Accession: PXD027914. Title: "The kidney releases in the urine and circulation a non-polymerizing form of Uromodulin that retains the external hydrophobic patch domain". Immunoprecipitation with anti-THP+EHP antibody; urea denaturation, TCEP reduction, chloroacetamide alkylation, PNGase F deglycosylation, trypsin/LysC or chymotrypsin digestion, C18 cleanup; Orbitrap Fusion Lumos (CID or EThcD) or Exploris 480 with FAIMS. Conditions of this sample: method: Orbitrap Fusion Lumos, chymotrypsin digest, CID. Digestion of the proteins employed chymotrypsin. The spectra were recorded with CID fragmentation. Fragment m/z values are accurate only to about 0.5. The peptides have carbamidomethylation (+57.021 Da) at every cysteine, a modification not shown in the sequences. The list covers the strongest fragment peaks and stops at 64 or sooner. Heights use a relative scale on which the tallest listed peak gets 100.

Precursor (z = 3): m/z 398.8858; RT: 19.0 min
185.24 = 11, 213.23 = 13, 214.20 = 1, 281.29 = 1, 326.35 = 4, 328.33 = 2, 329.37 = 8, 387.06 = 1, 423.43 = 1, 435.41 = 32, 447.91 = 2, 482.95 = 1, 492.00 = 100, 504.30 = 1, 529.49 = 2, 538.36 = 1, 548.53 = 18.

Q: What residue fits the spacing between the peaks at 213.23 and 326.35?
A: Observed difference: 113.12. Matching residue: leucine or isoleucine (L/I). Residue mass: 113.08.

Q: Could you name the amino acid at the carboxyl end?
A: H, that is, histidine.

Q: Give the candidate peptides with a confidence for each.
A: VLLPDGKRCH
Reliability: firm

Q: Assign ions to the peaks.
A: 185.24 is a2 | 213.23 is b2 | 326.35 is b3 | 329.37 is y5^2 | 435.41 is y7^2 | 492.00 is y8^2 | 548.53 is y9^2

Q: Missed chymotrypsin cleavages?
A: 1, located after L2.

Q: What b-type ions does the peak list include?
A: b2 and b3.

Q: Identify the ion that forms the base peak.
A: The m/z 492.00 peak is y8^2, meaning the last 8 residues (LPDGKRCH), charge 2+.